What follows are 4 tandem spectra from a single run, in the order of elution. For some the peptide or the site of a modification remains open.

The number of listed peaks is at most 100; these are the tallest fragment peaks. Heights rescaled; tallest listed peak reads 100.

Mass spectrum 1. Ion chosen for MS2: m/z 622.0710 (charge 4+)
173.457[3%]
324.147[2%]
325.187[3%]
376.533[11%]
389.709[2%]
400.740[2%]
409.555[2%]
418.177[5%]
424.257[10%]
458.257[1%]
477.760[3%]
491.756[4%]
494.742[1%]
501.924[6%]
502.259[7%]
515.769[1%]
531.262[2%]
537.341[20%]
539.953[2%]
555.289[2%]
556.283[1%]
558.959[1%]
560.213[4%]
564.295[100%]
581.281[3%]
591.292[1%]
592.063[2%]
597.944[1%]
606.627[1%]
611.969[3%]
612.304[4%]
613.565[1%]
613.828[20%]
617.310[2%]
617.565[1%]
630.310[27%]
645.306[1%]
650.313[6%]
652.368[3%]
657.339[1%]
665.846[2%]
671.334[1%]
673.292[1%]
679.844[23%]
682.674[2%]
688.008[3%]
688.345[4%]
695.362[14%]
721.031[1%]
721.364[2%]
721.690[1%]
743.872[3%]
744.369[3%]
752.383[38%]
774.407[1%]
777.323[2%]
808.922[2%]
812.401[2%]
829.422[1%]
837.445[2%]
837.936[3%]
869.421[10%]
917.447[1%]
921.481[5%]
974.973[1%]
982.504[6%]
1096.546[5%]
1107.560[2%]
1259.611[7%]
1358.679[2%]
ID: PGAVVIDC(cam)GINYVPDDTKPNGRK - 99%
Peaks accounted for:
* 564.30 = y10++
* 752.38 = y13++
* 537.34 = b6
* 613.83 = y11++
* 695.36 = y12++
* 376.53 = y10+++
* 869.42 = b9
* 424.26 = b5
* 502.26 = y13+++ iso1
* 1259.61 = b12
* 982.50 = b10
* 501.92 = y13+++
* 650.31 = y17+++
* 1096.55 = b11
* 688.35 = y18+++ iso1
* 612.30 = y16+++ iso1
* 652.37 = b7
* 325.19 = b4
* 744.37 = y13-NH3++ iso1
* 688.01 = y18+++
* 743.87 = y13-NH3++
* 611.97 = y16+++
* 409.56 = y11+++
* 721.36 = y19+++ iso1
* 812.40 = b8
* 400.74 = y7++
* 555.29 = y10-H2O++
* 1358.68 = b13
* 808.92 = y14++
* 974.97 = y17++
* 721.03 = y19+++
* 458.26 = y8++
* 617.57 = prec-H2O++++
* 515.77 = y9++
* 917.45 = y16++

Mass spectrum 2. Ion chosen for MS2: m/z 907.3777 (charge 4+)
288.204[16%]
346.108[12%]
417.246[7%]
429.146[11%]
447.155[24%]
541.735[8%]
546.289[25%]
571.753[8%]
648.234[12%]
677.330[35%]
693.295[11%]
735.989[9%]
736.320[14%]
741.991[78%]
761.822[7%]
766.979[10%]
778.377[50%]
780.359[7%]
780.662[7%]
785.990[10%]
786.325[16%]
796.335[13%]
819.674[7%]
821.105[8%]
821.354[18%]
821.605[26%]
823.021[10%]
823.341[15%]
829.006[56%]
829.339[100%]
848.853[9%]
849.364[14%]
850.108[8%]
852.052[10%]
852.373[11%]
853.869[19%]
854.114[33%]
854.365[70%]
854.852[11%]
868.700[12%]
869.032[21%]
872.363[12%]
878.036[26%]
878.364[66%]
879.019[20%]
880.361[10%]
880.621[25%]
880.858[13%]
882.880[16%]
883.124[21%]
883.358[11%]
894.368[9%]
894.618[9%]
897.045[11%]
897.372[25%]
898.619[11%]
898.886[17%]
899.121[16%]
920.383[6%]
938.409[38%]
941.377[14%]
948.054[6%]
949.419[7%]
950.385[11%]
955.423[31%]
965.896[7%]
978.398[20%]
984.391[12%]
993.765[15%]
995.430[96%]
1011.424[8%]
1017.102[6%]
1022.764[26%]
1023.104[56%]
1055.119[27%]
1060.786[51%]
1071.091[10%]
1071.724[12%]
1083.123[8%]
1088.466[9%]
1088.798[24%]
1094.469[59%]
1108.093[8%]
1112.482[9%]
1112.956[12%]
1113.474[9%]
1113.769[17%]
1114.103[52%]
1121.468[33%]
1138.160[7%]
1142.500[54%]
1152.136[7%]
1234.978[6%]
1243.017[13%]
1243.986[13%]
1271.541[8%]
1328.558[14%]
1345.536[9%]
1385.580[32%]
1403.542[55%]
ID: no reliable match

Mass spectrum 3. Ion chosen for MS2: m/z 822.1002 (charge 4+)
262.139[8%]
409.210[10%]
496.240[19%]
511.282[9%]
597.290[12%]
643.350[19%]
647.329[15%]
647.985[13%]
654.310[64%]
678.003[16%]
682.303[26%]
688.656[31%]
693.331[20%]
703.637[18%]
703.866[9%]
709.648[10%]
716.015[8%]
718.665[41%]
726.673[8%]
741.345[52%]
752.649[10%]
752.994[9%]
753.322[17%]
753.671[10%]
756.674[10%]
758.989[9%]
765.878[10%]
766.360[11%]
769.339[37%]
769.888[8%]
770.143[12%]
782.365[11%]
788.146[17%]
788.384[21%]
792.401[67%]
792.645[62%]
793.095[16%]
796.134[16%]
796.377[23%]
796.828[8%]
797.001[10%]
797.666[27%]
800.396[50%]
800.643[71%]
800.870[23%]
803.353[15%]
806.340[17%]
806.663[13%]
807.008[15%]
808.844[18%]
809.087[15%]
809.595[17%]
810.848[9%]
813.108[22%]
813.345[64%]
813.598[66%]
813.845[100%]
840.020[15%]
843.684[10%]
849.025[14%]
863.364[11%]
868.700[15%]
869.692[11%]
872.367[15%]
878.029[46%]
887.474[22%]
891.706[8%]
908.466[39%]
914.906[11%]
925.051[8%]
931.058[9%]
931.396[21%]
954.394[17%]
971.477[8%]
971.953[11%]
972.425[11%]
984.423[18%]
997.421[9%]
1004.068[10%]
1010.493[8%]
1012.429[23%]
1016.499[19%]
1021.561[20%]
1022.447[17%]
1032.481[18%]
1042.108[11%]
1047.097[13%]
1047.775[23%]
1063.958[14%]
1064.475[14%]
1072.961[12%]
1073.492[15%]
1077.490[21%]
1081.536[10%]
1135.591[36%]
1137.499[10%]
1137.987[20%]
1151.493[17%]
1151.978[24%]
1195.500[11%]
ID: MTVAHM(ox)WFDNQIHEADTTEDQS(fo)GTSFDK - 35%
Peaks accounted for:
* 654.31 = y6
* 878.03 = b22+++
* 769.34 = y7
* 1012.43 = y9
* 496.24 = y4
* 1022.45 = b17++
* 1063.96 = b18-H2O++
* 1047.10 = b27+++
* 597.29 = y5
* 1072.96 = b18++
* 797.00 = b20+++
* 409.21 = y3
* 1137.50 = b19++
* 262.14 = y2

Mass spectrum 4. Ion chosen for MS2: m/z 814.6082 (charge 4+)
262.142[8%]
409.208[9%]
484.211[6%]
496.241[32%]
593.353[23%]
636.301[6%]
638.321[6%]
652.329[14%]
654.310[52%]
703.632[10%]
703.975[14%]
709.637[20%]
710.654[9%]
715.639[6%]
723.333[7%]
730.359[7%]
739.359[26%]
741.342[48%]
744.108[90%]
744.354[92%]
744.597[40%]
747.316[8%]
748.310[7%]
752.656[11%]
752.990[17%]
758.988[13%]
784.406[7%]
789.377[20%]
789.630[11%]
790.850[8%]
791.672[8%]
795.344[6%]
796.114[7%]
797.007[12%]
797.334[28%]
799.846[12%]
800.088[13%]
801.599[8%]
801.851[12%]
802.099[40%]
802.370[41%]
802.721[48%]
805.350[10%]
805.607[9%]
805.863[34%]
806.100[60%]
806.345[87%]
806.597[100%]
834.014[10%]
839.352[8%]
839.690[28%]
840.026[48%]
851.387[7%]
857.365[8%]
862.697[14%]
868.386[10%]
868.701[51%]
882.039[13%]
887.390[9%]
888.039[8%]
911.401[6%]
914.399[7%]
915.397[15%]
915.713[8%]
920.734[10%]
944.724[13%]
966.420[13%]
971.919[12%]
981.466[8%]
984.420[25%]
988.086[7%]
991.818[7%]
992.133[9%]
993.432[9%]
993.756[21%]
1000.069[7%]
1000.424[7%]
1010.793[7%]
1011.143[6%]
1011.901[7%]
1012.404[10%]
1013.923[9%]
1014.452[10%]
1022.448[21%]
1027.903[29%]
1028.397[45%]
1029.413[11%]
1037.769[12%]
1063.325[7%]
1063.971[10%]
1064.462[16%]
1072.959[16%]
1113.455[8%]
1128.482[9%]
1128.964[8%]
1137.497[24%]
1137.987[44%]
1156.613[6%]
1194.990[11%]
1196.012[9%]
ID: MTVAHM(ox)WFDNQIHEADTTEN(deam)QSGVSFDK - 35%
Peaks accounted for:
* 806.35 = y15-NH3++
* 868.70 = b22+++
* 840.03 = b21+++ iso1
* 805.86 = b13-NH3++
* 496.24 = y4
* 839.69 = b21+++
* 739.36 = y7
* 1137.50 = b19++
* 1022.45 = b17++
* 1072.96 = b18++
* 1064.46 = b18-NH3++
* 652.33 = y6
* 971.92 = b16++
* 797.01 = b20+++
* 1194.99 = b20++
* 805.35 = b13-H2O++
* 1063.97 = b18-H2O++
* 920.73 = b24+++
* 1128.48 = b19-H2O++
* 409.21 = y3
* 1013.92 = b17-NH3++
* 1128.96 = b19-NH3++
* 262.14 = y2
* 914.40 = b15++
* 715.64 = b18+++

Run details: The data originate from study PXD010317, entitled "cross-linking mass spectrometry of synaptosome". The specimen is from Mus musculus. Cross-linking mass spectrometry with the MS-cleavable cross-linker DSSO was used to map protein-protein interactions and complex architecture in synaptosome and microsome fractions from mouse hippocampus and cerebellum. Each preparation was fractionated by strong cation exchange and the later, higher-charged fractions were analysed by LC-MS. Sample details: run type: fraction series; strain: C57BL/6; material: cerebellum; extract: synaptosome fraction; treatment: DSSO cross-linking; fraction: SCX fraction 17. Cleavage enzyme: trypsin. Instrument: LTQ Orbitrap Elite, CID.